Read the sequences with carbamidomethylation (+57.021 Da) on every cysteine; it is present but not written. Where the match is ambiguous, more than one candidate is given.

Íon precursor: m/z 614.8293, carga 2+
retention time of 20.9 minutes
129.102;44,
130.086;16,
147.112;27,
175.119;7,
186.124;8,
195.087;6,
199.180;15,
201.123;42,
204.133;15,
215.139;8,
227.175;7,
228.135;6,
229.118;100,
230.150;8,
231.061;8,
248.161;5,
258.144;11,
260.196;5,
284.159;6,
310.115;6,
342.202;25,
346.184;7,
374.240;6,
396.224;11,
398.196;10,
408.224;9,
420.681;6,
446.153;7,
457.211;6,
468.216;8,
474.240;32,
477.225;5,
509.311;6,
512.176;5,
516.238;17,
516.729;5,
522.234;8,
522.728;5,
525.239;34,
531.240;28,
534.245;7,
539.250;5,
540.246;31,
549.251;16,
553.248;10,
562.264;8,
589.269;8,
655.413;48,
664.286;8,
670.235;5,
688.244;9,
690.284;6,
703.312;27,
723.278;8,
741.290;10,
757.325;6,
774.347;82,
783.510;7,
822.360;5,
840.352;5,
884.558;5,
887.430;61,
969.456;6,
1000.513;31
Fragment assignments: 129.102 = y1-H2O | 130.086 = y1-NH3 | 147.112 = y1 | 231.061 = b2 | 260.196 = y2 | 374.240 = y3 | 446.153 = b4 | 655.413 = y6 | 783.510 = y7 | 884.558 = y8 | 969.456 = b9
Putative IDs: {"DDNTKPALNIK": 0.90}
Mods: none
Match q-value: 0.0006
Stretches of unproven order: P6-L8
Further peaks fit a co-eluting peptide: VEIIANDQGNR, 2+, precursor 614.81. Ions: 175.119 = y1 | 229.118 = b2 | 342.202 = b3 | 346.184 = y3 | 474.240 = y4 | 589.269 = y5 | 703.312 = y6 | 774.347 = y7 | 887.430 = y8 | 1000.513 = y9

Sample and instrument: Experimental condition: organism: Plasmodium falciparum. Proteins were digested with trypsin. The fragments were produced by HCD.